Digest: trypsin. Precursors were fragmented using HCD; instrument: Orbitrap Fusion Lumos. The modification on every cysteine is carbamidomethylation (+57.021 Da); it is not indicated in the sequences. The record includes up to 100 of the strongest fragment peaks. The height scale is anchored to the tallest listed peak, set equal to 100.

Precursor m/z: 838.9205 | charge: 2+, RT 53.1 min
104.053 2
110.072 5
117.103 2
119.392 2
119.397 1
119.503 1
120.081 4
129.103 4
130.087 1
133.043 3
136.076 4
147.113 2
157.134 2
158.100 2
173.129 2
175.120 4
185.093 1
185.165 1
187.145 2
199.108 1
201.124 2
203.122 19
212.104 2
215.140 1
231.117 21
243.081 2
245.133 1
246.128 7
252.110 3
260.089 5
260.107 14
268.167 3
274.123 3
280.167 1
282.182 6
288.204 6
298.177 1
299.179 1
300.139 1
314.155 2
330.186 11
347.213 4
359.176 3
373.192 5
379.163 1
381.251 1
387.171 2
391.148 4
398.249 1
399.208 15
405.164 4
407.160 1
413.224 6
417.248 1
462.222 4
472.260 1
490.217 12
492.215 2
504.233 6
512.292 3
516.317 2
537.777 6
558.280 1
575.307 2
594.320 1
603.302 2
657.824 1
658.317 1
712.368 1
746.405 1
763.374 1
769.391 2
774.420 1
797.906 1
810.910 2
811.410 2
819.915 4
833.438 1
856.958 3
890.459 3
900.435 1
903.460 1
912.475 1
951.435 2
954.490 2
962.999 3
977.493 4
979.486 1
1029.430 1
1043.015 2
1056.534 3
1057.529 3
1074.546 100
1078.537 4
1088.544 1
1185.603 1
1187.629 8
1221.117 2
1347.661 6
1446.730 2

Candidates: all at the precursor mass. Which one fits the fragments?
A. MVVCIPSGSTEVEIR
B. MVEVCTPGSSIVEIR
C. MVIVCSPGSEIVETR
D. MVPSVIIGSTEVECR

A, which is MVVCIPSGSTEVEIR. How many b and y ions match? 18 for A, 6 for B, 9 for C and 3 for D.

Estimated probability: 0.99
Assigned peaks:
- 104.053: imm M
- 133.043: imm C(cam)
- 175.120: y1+
- 185.093: internal-PS
- 203.122: a2+
- 231.117: b2+
- 246.128: internal-CI-CO
- 260.107: internal-VC
- 274.123: internal-CI
- 280.167: internal-IPS-H2O
- 288.204: y2+
- 298.177: internal-IPS
- 330.186: b3+
- 359.176: internal-VVC
- 373.192: internal-VCI
- 417.248: y3+
- 462.222: a4+
- 472.260: internal-VVCI
- 490.217: b4+
- 516.317: y4+
- 537.777: y10++
- 575.307: a5+
- 594.320: y11++
- 603.302: b5+
- 746.405: y6+
- 833.438: y7+
- 890.459: y8+
- 977.493: y9+
- 1056.534: y10-H2O+
- 1057.529: y10-NH3+
- 1074.546: y10+
- 1187.629: y11+
- 1347.661: y12+
- 1446.730: y13+